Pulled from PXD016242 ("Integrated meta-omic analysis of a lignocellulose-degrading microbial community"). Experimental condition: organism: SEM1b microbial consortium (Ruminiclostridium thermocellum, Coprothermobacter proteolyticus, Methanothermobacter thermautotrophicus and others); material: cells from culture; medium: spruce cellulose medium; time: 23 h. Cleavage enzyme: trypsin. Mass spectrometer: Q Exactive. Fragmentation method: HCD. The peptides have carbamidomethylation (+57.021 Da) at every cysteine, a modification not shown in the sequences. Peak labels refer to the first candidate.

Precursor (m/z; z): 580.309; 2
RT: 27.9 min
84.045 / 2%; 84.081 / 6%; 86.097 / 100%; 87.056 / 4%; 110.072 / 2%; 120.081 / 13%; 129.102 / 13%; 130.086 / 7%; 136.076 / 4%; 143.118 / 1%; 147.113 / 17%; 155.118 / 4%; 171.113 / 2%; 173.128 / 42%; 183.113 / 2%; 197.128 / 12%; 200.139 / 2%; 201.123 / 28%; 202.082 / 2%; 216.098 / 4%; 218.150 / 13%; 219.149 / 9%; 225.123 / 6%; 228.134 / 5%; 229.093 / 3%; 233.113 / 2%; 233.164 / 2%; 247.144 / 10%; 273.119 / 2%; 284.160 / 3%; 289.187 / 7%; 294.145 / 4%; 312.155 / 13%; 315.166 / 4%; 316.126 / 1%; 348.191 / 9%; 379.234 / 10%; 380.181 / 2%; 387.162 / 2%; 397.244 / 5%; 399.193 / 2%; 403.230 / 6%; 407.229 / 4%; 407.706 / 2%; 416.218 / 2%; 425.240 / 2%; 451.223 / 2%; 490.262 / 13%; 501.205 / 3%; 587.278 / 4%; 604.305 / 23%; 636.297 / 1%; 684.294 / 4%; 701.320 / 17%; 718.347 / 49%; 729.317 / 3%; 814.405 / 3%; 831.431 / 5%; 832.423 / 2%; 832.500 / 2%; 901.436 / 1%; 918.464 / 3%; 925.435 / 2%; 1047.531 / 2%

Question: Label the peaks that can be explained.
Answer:
84.045 → imm. Q-NH3
84.081 → imm. K-NH3
86.097 → imm. L/I
87.056 → imm. N
129.102 → y1-H2O
130.086 → y1-NH3
147.113 → y1
200.139 → y2-H2O
201.123 → y2-NH3
202.082 → internal NS
218.150 → y2
225.123 → b2-NH3
228.134 → internal LN
229.093 → internal NN
273.119 → internal SNA
289.187 → y3
294.145 → y6-NH3^2+
312.155 → b3-NH3
315.166 → internal SLN
316.126 → internal NNS
387.162 → internal NSNA
403.230 → y4
407.706 → y8-NH3^2+
416.218 → y8^2+
425.240 → b4-NH3
451.223 → y9-NH3^2+
490.262 → y5
587.278 → y6-NH3
604.305 → y6
701.320 → y7-NH3
718.347 → y7
814.405 → y8-NH3
831.431 → y8
901.436 → y9-NH3
918.464 → y9
925.435 → b9-NH3

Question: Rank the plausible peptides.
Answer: QLSLNNSNAAK
Assignment confidence: 99%

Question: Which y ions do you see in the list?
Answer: y1, y2, y3, y4, y5, y6, y7, y8 and y9.